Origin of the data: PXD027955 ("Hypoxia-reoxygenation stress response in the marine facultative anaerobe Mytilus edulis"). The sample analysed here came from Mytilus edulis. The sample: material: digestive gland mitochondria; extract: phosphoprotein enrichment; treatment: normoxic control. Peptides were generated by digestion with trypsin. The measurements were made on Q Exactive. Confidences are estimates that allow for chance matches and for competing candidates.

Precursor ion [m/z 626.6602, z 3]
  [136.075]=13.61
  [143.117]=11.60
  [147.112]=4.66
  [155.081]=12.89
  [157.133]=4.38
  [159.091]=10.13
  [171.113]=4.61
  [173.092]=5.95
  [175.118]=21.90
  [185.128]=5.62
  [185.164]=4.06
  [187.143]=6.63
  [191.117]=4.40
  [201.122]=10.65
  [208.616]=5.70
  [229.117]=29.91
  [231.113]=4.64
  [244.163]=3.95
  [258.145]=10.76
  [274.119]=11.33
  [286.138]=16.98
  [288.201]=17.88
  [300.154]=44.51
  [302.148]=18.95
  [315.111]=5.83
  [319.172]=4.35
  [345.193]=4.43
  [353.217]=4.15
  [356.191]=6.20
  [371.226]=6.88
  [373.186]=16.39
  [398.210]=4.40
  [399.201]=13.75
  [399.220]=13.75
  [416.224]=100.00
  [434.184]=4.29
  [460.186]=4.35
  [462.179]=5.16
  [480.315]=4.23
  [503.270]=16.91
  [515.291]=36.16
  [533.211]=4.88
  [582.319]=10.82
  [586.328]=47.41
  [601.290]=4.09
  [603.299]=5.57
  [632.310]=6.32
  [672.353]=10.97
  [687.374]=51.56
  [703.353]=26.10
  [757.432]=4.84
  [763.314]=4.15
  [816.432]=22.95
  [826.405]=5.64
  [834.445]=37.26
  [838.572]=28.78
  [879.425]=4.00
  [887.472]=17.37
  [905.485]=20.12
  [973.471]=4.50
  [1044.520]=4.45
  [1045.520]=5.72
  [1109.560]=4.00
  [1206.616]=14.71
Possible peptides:
#1 LDAVIC[Carbamidomethyl]PGFAFTAVPSGR (99%)
Molecular formula: C85H132N22O24S
Calculated mass: 1876.9506 Da
Matched intensity: 72%
Protein match: fatty acid amide hydrolase (MEDL_8387, A0A8S3QD09)
Location: 435-452
Species: Mytilus edulis
Measured neutral mass: 1876.959 Da
Residues the ladder does not order: L1-D2, I5-C6, S16-G17
Labelled peaks: 175.12 is y1 +R, 319.17 is y3 +SG, 416.22 is y4 +P, 208.62 is y4 2+, 515.29 is y5 +V, 586.33 is y6 +A, 687.37 is y7 +T, 834.45 is y8 +F, 905.49 is y9 +A, 1109.56 is y11 +GF, 1206.62 is y12 +P, 229.12 is b2 +LD, 300.15 is b3 +A, 399.22 is b4 +V, 826.41 is b8, 973.47 is b9 +F, 1044.52 is b10 +A, 302.15 is y3-NH3, 398.21 is y4-H2O, 399.20 is y4-NH3, 816.43 is y8-H2O, 887.47 is y9-H2O, 201.12 is a2, 371.23 is a4, 143.12 is int(AV-CO), 155.08 is int(PG), 171.11 is int(AV), 173.09 is int(TA), 274.12 is int(IC[Carbamidomethyl]), 286.14 is int(DAV), 315.11 is int(C[Carbamidomethyl]PG), 373.19 is int(VIC[Carbamidomethyl]), 462.18 is int(C[Carbamidomethyl]PGF), 1045.52 is b10 iso1